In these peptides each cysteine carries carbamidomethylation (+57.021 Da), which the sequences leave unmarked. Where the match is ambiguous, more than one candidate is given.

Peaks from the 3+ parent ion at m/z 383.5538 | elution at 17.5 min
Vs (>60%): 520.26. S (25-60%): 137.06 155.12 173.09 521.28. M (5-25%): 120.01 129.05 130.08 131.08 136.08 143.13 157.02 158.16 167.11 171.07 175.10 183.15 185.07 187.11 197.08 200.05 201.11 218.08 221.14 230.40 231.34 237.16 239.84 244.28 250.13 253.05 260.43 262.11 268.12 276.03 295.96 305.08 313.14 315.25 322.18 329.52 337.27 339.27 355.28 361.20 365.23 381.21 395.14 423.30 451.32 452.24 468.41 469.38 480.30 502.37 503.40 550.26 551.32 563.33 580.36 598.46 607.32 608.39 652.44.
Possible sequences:
- LK(+8.01)ETAENSLK(+8.01) 99%
Calculated mass: 1147.6420 Da
Mass error: -2.1 ppm
From protein: Heat shock protein 105 kDa (HSPH1, Q92598)
Protein's organism: Homo sapiens
Measured neutral mass: 1147.640 Da
Order not fixed by the main ion series: L1-T4
Marked peaks:
y1	155.12
y2	268.12
y3	355.28
y4	469.38
y5	598.46
b4	480.30
b5	551.32
y1-H2O	137.06
b2 or y2-H2O	250.13

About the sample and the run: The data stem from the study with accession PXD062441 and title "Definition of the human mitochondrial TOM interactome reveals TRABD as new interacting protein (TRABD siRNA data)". This sample is of Homo sapiens origin. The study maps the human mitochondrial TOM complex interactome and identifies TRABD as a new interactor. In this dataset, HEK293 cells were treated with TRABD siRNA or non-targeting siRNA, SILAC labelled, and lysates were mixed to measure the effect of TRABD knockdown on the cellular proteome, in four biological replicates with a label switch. The sample: strain: HEK293 Flp-In T-REx; material: whole cell lysate; medium: SILAC DMEM high glucose with 10% dialyzed FBS; time: 72 h after siRNA transfection; silac mix: TRABD siRNA versus non-targeting siRNA. Digested with trypsin. Spectra were recorded on Orbitrap Ascend using HCD fragmentation. Fragment masses are of low resolution, good to about 0.5 m/z.